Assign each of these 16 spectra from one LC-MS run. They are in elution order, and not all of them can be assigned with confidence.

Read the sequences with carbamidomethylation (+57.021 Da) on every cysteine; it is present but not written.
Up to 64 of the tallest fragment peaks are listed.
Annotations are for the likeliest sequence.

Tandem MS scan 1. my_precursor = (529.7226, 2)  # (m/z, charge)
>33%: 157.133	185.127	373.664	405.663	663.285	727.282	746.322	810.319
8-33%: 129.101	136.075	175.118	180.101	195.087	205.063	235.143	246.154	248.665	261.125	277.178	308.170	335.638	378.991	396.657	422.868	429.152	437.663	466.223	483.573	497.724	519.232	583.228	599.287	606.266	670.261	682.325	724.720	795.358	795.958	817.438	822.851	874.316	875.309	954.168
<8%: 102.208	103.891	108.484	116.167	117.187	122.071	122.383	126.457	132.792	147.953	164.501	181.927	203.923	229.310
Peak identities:
- 157.13: a2
- 175.12: y1
- 185.13: b2
- 335.64: y5 2+
- 405.66: y7-CH4SO 2+
- 429.15: y7-NH3 2+
- 437.66: y7 2+
- 497.72: precursor-CH4SO 2+
- 583.23: y4
- 670.26: y5
- 727.28: y6
- 810.32: y7-CH4SO
- 874.32: y7
Putative IDs:
  ALM[Oxidation]GSNM[Dioxidation]MR, 0.45
  ALM[Oxidation]GSNMM[Dioxidation]R, 0.40
Positional isomers that this scan does not fully resolve.

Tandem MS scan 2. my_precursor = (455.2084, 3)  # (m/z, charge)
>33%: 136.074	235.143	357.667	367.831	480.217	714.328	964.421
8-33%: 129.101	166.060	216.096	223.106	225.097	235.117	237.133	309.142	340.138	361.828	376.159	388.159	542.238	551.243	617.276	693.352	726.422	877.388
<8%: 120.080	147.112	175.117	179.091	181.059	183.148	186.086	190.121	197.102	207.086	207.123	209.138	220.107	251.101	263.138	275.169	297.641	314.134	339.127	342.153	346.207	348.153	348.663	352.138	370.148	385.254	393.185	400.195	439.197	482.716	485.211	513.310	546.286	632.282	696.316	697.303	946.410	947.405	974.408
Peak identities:
- 136.07: imm(Y)
- 175.12: y1
- 197.10: internal HS-CO
- 207.09: internal HS-H2O
- 207.12: internal PH-CO
- 209.14: internal VH-CO
- 223.11: internal SY-CO
- 225.10: internal HS
- 235.12: internal PH
- 235.14: a2
- 237.13: internal VH
- 251.10: internal SY
- 263.14: b2
- 309.14: y4 2+
- 348.15: internal SYP
- 348.66: y5-H2O 2+
- 357.67: y5 2+
- 367.83: y8 3+
- 370.15: internal HSY-H2O
- 376.16: y2-NH3
- 388.16: internal HSY
- 393.19: y2
- 400.20: b3
- 439.20: y6 2+
- 480.22: y3
- 482.72: y7 2+
- 485.21: internal HSYP
- 542.24: y8-H2O 2+
- 551.24: y8 2+
- 617.28: y4
- 632.28: b5-H2O
- 696.32: y5-H2O
- 697.30: y5-NH3
- 714.33: y5
- 877.39: y6
- 946.41: y7-H2O
- 964.42: y7
Putative IDs:
  YVHSYPHSW[Dioxidation]R, 0.90
Modified residues: dioxidation on W9 | Molecular formula: C63H82N18O17 | Mass error: -5.2 ppm

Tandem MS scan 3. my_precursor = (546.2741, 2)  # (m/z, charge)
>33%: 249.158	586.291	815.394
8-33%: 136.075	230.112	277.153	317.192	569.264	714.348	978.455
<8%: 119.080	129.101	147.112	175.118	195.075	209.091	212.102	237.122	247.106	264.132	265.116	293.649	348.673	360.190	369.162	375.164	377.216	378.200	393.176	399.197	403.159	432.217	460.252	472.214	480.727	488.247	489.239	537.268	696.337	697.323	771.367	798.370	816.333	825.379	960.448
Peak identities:
- 136.08: imm(Y)
- 212.10: internal TQ-H2O
- 230.11: internal TQ
- 237.12: internal YT-CO
- 247.11: internal YT-H2O
- 249.16: a2
- 265.12: internal YT
- 277.15: b2
- 293.65: y6 2+
- 317.19: y3
- 348.67: y7-H2O 2+
- 360.19: b3-H2O
- 375.16: internal YTQ-H2O
- 378.20: b3
- 393.18: internal YTQ
- 399.20: y8-H2O 2+
- 432.22: y4
- 472.21: y5-NH3
- 480.73: y9-H2O 2+
- 488.25: b4-H2O
- 489.24: y5
- 537.27: precursor-H2O 2+
- 569.26: y6-NH3
- 586.29: y6
- 696.34: y7-H2O
- 697.32: y7-NH3
- 714.35: y7
- 798.37: y8-NH3
- 815.39: y8
- 960.45: y9-H2O
- 978.46: y9
Putative IDs:
  IYTQPGDGGR[Dimethyl], 0.50

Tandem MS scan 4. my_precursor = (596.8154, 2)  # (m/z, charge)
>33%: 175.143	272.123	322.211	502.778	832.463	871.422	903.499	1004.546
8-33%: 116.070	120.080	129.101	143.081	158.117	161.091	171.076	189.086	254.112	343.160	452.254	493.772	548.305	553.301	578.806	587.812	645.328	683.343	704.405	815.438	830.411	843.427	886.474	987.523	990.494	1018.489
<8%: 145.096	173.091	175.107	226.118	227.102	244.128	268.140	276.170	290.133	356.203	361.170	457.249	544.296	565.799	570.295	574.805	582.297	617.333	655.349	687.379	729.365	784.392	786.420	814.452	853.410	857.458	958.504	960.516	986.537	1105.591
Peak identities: -
Putative IDs: no peptide assigned

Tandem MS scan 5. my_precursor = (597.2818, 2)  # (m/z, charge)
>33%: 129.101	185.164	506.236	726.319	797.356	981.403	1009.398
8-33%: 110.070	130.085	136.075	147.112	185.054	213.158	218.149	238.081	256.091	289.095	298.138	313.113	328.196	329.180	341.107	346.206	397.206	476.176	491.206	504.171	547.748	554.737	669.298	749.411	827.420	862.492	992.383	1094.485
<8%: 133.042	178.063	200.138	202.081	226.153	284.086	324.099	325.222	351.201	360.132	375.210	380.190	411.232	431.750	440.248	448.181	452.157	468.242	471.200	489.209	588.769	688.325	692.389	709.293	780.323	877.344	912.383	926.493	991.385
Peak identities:
- 129.10: y1-H2O
- 130.09: y1-NH3
- 133.04: imm(C(cam))
- 136.08: imm(Y)
- 147.11: y1
- 185.05: internal S[Dehydrated]D
- 185.16: a2
- 200.14: y2-H2O
- 213.16: b2
- 218.15: y2
- 238.08: internal S[Dehydrated]DA-H2O
- 256.09: internal S[Dehydrated]DA
- 289.10: internal CQ
- 298.14: internal LS[Dehydrated]D
- 313.11: internal S[Dehydrated]DAG
- 324.10: internal YC
- 328.20: y3-H2O
- 329.18: y3-NH3
- 346.21: y3
- 360.13: internal CQA
- 397.21: b4
- 440.25: a5
- 448.18: y8-NH3 2+
- 452.16: internal YCQ
- 468.24: b5
- 489.21: y4-NH3
- 491.21: y9 2+
- 506.24: y4
- 547.75: y10 2+
- 588.77: precursor-NH3 2+
- 669.30: y5
- 688.33: b7
- 709.29: y6-NH3
- 726.32: y6
- 780.32: y7-NH3
- 797.36: y7
- 912.38: y8
- 981.40: y9
- 1094.49: y10
Putative IDs:
  VLS[Dehydrated]DAGYCQAK, 0.75
  VLSD[Dehydrated]AGYCQAK, 0.15
Positional isomers that this scan does not fully resolve.

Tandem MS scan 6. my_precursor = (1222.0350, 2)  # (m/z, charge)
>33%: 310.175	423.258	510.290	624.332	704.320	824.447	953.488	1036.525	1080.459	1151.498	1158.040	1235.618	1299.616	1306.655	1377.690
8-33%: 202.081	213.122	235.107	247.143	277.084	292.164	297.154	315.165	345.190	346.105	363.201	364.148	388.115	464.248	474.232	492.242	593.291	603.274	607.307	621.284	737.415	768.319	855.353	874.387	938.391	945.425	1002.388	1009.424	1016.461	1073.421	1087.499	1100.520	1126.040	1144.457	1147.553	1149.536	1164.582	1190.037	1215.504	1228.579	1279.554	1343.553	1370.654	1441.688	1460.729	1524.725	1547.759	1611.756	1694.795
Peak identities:
- 202.08: internal NS
- 235.11: internal YA
- 277.08: internal M[Oxidation]E
- 292.16: b2
- 297.15: internal SLN-H2O
- 310.18: y2
- 315.17: internal SLN
- 345.19: b3-H2O
- 363.20: b3
- 364.15: internal YAE
- 423.26: y3
- 464.25: a4
- 474.23: b4-H2O
- 492.24: b4
- 510.29: y4
- 593.29: a5
- 603.27: b5-H2O
- 607.31: y5-NH3
- 621.28: b5
- 624.33: y5
- 737.42: y6
- 824.45: y7
- 953.49: y8
- 1002.39: b8
- 1036.53: y9-CH4SO
- 1073.42: b9
- 1100.52: y9
- 1144.46: b10
- 1164.58: y10-CH4SO
- 1190.04: precursor-CH4SO 2+
- 1215.50: b11
- 1228.58: y10
- 1235.62: y11-CH4SO
- 1299.62: y11
- 1306.66: y12-CH4SO
- 1343.55: b12
- 1370.65: y12
- 1377.69: y13-CH4SO
- 1441.69: y13
Putative IDs:
  KYAEEM[Dioxidation]SMAAAQM[Oxidation]ESLNSLYK, 0.50
  KYAEEMSM[Dioxidation]AAAQM[Oxidation]ESLNSLYK, 0.40
Positional isomers that this scan does not fully resolve.

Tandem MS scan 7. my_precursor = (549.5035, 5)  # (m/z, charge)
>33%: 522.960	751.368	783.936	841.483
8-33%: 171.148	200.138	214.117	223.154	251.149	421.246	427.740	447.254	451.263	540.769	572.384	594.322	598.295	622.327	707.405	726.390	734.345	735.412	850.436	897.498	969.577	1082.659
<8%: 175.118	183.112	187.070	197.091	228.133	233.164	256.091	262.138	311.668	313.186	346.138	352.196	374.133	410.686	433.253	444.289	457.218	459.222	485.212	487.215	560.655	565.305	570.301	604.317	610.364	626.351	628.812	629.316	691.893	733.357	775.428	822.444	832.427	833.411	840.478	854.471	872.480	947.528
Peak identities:
- 175.12: y1
- 187.07: internal GE
- 200.14: internal NI-CO
- 214.12: internal VN
- 223.15: a2
- 228.13: internal NI
- 251.15: b2
- 311.67: b6 2+
- 313.19: internal VVN
- 352.20: b3
- 421.25: y8 2+
- 433.25: b4-H2O
- 444.29: y4
- 451.26: b4
- 485.21: internal PSYH
- 522.96: y14 3+
- 560.66: y15 3+
- 565.31: b5
- 572.38: y5
- 598.30: internal PSYHL
- 604.32: b6-H2O
- 610.36: y11 2+
- 622.33: b6
- 691.89: y12 2+
- 726.39: internal PSYHLK
- 733.36: b7-H2O
- 734.35: b7-NH3
- 735.41: y13 2+
- 751.37: b7
- 775.43: y14-NH3 2+
- 783.94: y14 2+
- 822.44: a8
- 832.43: b8-H2O
- 833.41: b8-NH3
- 840.48: y15 2+
- 841.48: y8
- 850.44: b8
- 897.50: y16 2+
- 969.58: y9
- 1082.66: y10
Putative IDs:
  HITVNGEVVNIPSYHLKPGDKVAVR at M+1, 0.99
Modified residues: none | Molecular formula: C123H200N36O35

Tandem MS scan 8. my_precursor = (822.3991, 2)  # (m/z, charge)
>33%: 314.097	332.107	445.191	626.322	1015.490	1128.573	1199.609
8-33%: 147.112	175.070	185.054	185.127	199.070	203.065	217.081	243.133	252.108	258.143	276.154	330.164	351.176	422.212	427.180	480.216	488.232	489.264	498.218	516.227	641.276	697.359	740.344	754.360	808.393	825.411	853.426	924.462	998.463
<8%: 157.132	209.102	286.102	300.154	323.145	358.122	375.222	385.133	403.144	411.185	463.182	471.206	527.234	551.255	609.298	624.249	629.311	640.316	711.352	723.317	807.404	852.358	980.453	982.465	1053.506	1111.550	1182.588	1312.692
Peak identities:
- 147.11: y1
- 157.13: internal LA-CO
- 175.07: a2
- 185.05: b2-H2O
- 185.13: internal LA
- 199.07: internal SE-H2O
- 203.07: b2
- 209.10: internal AH
- 217.08: internal SE
- 243.13: internal EL
- 252.11: internal HN
- 258.14: y2-H2O
- 276.15: y2
- 314.10: b3-H2O
- 323.15: internal AHN
- 330.16: internal SEL
- 332.11: b3
- 351.18: internal HNV
- 375.22: y3
- 422.21: internal AHNV
- 427.18: b4-H2O
- 445.19: b4
- 480.22: internal HNVE
- 488.23: a5
- 489.26: y4
- 498.22: b5-H2O
- 516.23: b5
- 527.23: internal W[Trp->Kynurenin]QAH
- 609.30: y5-NH3
- 626.32: y5
- 629.31: b6
- 697.36: y6
- 740.34: b13-H2O 2+
- 807.40: y7-H2O
- 808.39: y7-NH3
- 825.41: y7
- 998.46: y8-NH3
- 1015.49: y8
- 1111.55: y9-NH3
- 1128.57: y9
- 1182.59: y10-NH3
- 1199.61: y10
- 1312.69: y11
Putative IDs:
  DSELALW[Trp->Kynurenin]QAHNVEK, 0.90
Modified residues: oxidation to kynurenine on W7 | Molecular formula: C71H110N20O25 | Mass error: -7.0 ppm

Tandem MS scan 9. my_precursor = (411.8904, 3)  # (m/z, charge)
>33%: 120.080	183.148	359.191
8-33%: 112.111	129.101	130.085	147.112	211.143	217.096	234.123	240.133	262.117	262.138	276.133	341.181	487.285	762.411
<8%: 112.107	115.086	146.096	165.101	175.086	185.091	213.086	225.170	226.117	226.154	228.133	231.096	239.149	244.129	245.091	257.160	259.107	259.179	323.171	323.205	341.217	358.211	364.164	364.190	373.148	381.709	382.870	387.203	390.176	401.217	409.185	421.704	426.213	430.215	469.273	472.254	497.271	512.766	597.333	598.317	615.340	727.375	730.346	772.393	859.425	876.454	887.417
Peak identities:
- 120.08: imm(F)
- 129.10: y1-H2O
- 130.09: y1-NH3
- 147.11: y1
- 183.15: a2
- 185.09: internal PD-CO
- 211.14: b2
- 213.09: internal PD
- 226.15: internal KP
- 234.12: internal FN-CO
- 244.13: y2-H2O
- 257.16: internal QK
- 262.12: internal FN
- 262.14: y2
- 276.13: internal FQ
- 341.18: y3-H2O
- 358.21: b3
- 359.19: y3
- 381.71: y6 2+
- 390.18: internal NFQ
- 409.19: internal FNF
- 430.22: y7-NH3 2+
- 469.27: y4-H2O
- 472.25: b4
- 487.29: y4
- 597.33: y5-H2O
- 598.32: y5-NH3
- 615.34: y5
- 730.35: b6-NH3
- 762.41: y6
- 859.43: y7-NH3
- 876.45: y7
Putative IDs:
  [Delta:H(2)C(2)]-AIFNFQKPDK, 0.90
Modified residues: an acetaldehyde adduct on the N-terminus | Mass error: -4.8 ppm

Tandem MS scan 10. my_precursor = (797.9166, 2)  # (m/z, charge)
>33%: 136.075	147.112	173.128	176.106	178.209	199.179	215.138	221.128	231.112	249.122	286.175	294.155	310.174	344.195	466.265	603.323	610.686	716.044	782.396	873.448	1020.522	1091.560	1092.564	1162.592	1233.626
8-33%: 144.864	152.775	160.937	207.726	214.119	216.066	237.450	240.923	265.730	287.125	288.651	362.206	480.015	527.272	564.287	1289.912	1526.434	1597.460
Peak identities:
- 136.08: imm(Y)
- 147.11: y1
- 214.12: internal NV
- 215.14: internal TI
- 221.13: a2
- 231.11: b2-H2O
- 249.12: b2
- 286.18: internal TIA
- 294.16: internal VHG
- 310.17: y2
- 344.20: b3-H2O
- 362.21: b3
- 466.27: y4
- 603.32: y5
- 873.45: y8
- 1020.52: y9
- 1091.56: y10
- 1092.56: y10 M+1
- 1162.59: y11
- 1233.63: y12
Putative IDs:
  FTIAAAFGNVHGVYK, 0.99
Modified residues: none | Molecular formula: C76H111N19O19 | Mass error: -7.3 ppm

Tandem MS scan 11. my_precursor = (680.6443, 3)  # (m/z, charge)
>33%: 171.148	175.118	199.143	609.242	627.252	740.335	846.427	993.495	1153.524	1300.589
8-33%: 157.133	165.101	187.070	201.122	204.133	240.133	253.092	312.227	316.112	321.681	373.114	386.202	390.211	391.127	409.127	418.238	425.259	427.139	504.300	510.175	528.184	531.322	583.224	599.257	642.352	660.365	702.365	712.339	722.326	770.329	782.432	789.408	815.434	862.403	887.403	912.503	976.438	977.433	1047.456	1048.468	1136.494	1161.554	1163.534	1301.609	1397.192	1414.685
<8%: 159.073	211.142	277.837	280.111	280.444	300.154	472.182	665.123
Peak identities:
- 175.12: y1
- 187.07: internal GE
- 201.12: internal TV
- 316.11: internal GEE
- 321.68: y5-H2O 2+
- 386.20: y6-H2O 2+
- 409.13: b3-H2O
- 418.24: y3
- 427.14: b3
- 510.18: b4-H2O
- 528.18: b4
- 531.32: y4
- 599.26: a5
- 609.24: b5-H2O
- 627.25: b5
- 642.35: y5-H2O
- 660.37: y5
- 712.34: a6
- 722.33: b6-H2O
- 740.34: b6
- 789.41: y6
- 846.43: y7
- 887.40: b7
- 993.50: y8
- 1136.49: y9-NH3
- 1153.52: y9
- 1300.59: y10
Putative IDs:
  [Carbamyl]-HDMTVIFCFGEELKDR, 0.65

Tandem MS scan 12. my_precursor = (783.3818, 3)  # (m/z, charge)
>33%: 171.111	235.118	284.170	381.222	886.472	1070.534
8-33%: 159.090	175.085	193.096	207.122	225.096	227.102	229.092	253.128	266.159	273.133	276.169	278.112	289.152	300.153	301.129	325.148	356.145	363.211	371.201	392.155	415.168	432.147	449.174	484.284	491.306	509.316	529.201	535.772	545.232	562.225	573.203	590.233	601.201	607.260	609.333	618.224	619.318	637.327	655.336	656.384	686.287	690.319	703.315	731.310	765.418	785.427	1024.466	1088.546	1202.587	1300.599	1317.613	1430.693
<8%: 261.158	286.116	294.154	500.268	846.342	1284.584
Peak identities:
- 159.09: imm(W)
- 171.11: b2
- 207.12: internal PH-CO
- 229.09: internal NN
- 235.12: internal PH
- 266.16: y2-H2O
- 273.13: internal NW-CO
- 276.17: internal FK
- 278.11: internal YN
- 284.17: y2
- 301.13: internal NW
- 363.21: y3-H2O
- 381.22: y3
- 392.16: internal YNN
- 415.17: internal NNW
- 432.15: internal DNW[Oxidation]
- 449.17: internal GYNN
- 491.31: y4-H2O
- 509.32: y4
- 535.77: y8-H2O 2+
- 545.23: internal LDNW[Oxidation]
- 656.38: y5
- 785.43: y6
- 886.47: y7
- 1024.47: b17-NH3 2+
- 1070.53: y8-H2O
- 1088.55: y8
- 1202.59: y9
- 1317.61: y10
- 1430.69: y11
Putative IDs:
  GIIGYNNWLDNW[Oxidation]TEFKPHK, 0.90
Modified residues: oxidation on W12 | Molecular formula: C110H154N28O30 | Mass error: -6.4 ppm

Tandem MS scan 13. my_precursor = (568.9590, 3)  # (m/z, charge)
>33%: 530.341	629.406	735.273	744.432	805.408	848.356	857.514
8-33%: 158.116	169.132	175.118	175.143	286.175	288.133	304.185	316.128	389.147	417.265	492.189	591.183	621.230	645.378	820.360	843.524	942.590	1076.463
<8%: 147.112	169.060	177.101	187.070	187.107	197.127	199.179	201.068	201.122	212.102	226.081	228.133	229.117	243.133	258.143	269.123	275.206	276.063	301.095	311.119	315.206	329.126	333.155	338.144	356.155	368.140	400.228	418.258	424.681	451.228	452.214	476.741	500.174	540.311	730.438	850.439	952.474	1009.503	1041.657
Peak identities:
- 175.12: y1
- 201.07: b2-H2O
- 201.12: internal LD-CO
- 226.08: internal E[Dehydrated]N
- 228.13: internal NL
- 229.12: internal LD
- 315.21: y5 2+
- 329.13: b3-H2O
- 389.15: internal YE[Dehydrated]N
- 400.23: y3-NH3
- 492.19: b4-H2O
- 530.34: y4
- 621.23: b5
- 629.41: y5
- 735.27: b6
- 744.43: y6
- 820.36: a7
- 848.36: b7
- 857.51: y7
- 1076.46: b9
Putative IDs:
  M[Oxidation]AQYE[Dehydrated]NLLDVLNKR, 0.55

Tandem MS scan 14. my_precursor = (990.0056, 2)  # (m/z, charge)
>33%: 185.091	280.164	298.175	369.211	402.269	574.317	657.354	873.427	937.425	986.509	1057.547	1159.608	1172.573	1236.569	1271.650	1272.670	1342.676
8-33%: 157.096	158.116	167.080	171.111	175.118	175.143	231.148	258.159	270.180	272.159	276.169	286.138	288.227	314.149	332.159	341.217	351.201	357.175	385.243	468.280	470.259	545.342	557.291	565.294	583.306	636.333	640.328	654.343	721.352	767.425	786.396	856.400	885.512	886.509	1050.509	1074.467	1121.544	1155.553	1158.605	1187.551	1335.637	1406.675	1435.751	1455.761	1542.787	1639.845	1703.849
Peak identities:
- 171.11: b2
- 175.12: y1
- 272.16: a3
- 886.51: y7
- 1159.61: y10
- 1272.67: y11
- 1435.75: y12
Putative IDs:
  VAEDKYLGTDELN[Deamidated]QILR at M+1, 0.20
  VAEDKYLGTDELNQ[Deamidated]ILR at M+1, 0.15

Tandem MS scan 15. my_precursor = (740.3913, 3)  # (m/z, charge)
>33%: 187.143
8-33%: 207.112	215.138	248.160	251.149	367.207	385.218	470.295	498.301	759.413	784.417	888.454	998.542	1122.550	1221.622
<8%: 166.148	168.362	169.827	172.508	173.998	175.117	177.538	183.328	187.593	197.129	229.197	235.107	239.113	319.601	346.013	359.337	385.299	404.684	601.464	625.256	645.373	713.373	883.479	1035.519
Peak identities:
- 187.14: a2
- 197.13: b2-H2O
- 207.11: internal SF-CO
- 215.14: b2
- 235.11: internal SF
- 239.11: internal HT
- 248.16: y2
- 251.15: internal LH
- 367.21: y3-H2O
- 385.22: y3
- 470.30: internal ILN[Deamidated]K
- 498.30: y4
- 645.37: y5
- 759.41: y6
- 888.45: y7
- 998.54: b9
- 1035.52: y8
- 1122.55: y9
- 1221.62: y10
Putative IDs:
  TILN[Deamidated]KLNEAVSFENFLHTK, 0.45
  TILNKLN[Deamidated]EAVSFENFLHTK, 0.40

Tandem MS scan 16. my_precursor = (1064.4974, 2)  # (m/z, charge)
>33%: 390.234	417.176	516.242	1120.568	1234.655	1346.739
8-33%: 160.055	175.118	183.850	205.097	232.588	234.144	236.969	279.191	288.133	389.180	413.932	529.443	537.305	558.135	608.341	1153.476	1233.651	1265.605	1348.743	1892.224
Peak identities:
- 205.10: internal FG
- 234.14: y2
- 288.13: b3
- 389.18: a4
- 390.23: y4
- 417.18: b4
- 516.24: b5
- 537.31: y5
- 608.34: y6
- 1265.61: y12
Putative IDs:
  [Delta:H(2)C(2)]-FGGEVM[Oxidation]SLTQAQNDAFGVSK, 0.40

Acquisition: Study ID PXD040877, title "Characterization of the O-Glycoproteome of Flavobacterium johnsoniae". The sample analysed here came from Flavobacterium johnsoniae UW101. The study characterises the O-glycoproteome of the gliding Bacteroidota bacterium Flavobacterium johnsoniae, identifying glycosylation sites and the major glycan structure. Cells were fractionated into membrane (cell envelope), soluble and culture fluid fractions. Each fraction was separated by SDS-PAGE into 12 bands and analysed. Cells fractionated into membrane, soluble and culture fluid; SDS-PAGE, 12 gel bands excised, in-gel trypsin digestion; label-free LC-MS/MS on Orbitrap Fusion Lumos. Recorded for this sample: strain: UW101; material: soluble fraction; extract: SDS-PAGE gel bands, trypsin digest. For digestion, trypsin was used. The instrument was Orbitrap Fusion Lumos.